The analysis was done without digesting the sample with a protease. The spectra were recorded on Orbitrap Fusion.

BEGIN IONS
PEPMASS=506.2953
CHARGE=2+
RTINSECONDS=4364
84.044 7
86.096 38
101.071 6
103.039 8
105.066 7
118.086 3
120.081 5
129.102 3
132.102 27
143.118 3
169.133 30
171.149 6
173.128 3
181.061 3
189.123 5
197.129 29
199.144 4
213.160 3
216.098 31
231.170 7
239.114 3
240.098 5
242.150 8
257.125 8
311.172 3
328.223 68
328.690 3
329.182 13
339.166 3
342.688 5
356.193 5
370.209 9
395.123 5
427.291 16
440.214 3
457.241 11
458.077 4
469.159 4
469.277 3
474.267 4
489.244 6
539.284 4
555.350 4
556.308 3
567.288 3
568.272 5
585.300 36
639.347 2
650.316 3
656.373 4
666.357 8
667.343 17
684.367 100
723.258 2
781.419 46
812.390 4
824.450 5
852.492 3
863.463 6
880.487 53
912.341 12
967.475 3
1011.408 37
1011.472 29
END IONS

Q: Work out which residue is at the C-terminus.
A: It is leucine or isoleucine (L/I).

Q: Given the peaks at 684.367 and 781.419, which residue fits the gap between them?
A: The interval measures 97.052 and matches proline (P), residue mass 97.053.

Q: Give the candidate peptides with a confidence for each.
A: SQIQQVPVL, probability 99%

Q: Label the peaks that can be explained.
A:
132.102 y1
231.170 y2
328.223 y3
427.291 y4
555.350 y5
216.098 b2
329.182 b3
457.241 b4
585.300 b5
684.367 b6
781.419 b7
880.487 b8
213.160 y2-H2O
311.172 b3-H2O
440.214 b4-NH3
567.288 b5-H2O
568.272 b5-NH3
666.357 b6-H2O
667.343 b6-NH3
863.463 b8-NH3
656.373 a6
852.492 a8
169.133 internal-VP-CO
197.129 internal-VP
242.150 internal-QI
257.125 internal-QQ
356.193 internal-QQV
370.209 internal-QIQ
469.277 internal-IQQV
84.044 imm(Q-NH3)
86.096 imm(L/I)
101.071 imm(Q)

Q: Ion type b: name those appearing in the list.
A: b2, b3, b4, b5, b6, b7 and b8.